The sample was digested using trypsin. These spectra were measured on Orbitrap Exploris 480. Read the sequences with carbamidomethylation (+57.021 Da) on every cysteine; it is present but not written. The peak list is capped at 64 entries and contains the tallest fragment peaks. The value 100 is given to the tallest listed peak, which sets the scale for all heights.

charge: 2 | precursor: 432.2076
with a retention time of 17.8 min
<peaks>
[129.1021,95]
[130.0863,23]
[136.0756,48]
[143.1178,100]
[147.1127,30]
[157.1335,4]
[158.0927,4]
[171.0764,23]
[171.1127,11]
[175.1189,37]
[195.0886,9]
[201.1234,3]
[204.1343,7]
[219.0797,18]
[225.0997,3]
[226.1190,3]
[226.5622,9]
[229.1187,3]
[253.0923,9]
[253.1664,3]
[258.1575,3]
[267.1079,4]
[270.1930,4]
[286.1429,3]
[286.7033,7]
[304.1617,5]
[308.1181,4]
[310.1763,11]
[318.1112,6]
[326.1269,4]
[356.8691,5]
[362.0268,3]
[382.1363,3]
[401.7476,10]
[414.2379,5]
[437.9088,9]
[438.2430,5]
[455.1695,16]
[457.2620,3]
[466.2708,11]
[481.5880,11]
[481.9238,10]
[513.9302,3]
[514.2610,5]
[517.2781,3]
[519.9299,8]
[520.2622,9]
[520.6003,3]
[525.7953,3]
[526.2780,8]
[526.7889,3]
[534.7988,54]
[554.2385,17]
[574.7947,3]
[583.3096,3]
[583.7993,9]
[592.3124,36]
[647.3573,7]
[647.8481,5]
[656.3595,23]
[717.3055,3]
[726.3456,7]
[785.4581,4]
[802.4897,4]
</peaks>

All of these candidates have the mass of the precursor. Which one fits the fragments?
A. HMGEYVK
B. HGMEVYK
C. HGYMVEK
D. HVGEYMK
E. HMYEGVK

The answer is HGMEVYK, option B. b and y ions matched to peaks: 5 for A, 8 for B, 4 for C, 3 for D and 3 for E.

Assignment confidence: almost certain, 99%
Peak annotations: 147.1127 = y1, 310.1763 = y2, 726.3456 = y6, 195.0886 = b2, 326.1269 = b3, 455.1695 = b4, 554.2385 = b5, 717.3055 = b6, 129.1021 = y1-H2O, 130.0863 = y1-NH3, 308.1181 = b3-H2O, 219.0797 = b4-H2O^2+, 318.1112 = internal GME, 136.0756 = immonium Y